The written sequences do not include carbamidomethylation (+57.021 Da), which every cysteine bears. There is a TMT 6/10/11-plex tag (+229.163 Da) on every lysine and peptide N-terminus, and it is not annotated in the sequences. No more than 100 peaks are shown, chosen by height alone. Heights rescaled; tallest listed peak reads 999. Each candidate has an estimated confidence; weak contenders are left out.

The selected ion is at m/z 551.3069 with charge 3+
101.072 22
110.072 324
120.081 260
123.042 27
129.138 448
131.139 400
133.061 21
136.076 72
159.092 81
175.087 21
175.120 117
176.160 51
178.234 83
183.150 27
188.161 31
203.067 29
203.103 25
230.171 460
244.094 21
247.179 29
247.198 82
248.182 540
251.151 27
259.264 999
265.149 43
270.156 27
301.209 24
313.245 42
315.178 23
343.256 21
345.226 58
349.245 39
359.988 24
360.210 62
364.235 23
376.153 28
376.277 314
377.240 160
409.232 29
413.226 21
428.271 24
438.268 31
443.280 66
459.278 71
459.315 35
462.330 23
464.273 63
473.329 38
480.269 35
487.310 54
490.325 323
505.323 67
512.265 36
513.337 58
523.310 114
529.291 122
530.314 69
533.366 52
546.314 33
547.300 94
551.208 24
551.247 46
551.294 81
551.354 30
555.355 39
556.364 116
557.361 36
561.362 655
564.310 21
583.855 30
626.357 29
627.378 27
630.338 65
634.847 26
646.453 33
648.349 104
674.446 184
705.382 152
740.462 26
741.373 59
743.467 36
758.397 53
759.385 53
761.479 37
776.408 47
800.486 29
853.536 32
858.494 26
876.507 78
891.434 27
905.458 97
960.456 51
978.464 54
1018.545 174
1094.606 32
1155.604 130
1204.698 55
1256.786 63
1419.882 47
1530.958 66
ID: FLALSDQTW[+15.9949]GLR (very likely)
Chemical formula: C73[13C]4H119N18[15N]O21
Calculated monoisotopic mass: 1650.8932 Da
Precursor error: +3.4 ppm
Matched intensity: 44%
Cleavages seen: 10 of 11
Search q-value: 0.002
Protein: DNA-directed RNA polymerase subunit delta (rpoE, P12464)
Residues: 68-79
Taxon: Bacillus subtilis
Residues the ladder does not order: G10-L11
Ion assignments: [(101.072, "imm(Q)"), (120.081, "imm(F)"), (129.138, "reporter"), (131.139, "reporter"), (159.092, "imm(W)"), (175.120, "y1"), (230.171, "tag ion"), (345.226, "y3"), (349.245, "a1"), (377.240, "b1"), (462.330, "a2"), (490.325, "b2"), (529.291, "y4-H2O"), (533.366, "a3"), (547.300, "y4"), (561.362, "b3"), (630.338, "y5-H2O"), (646.453, "a4"), (648.349, "y5"), (674.446, "b4"), (743.467, "b5-H2O"), (758.397, "y6-H2O"), (759.385, "y6-NH3"), (761.479, "b5"), (776.408, "y6"), (858.494, "b6-H2O"), (876.507, "b6"), (891.434, "y7"), (960.456, "y8-H2O"), (978.464, "y8")]

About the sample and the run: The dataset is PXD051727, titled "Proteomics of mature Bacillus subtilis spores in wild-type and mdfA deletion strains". Species: Bacillus subtilis PY79. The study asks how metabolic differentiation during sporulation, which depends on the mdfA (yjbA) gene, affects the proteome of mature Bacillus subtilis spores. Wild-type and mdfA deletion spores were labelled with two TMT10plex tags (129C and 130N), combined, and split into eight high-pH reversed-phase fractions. Protease used: trypsin. Data acquired on Orbitrap Fusion.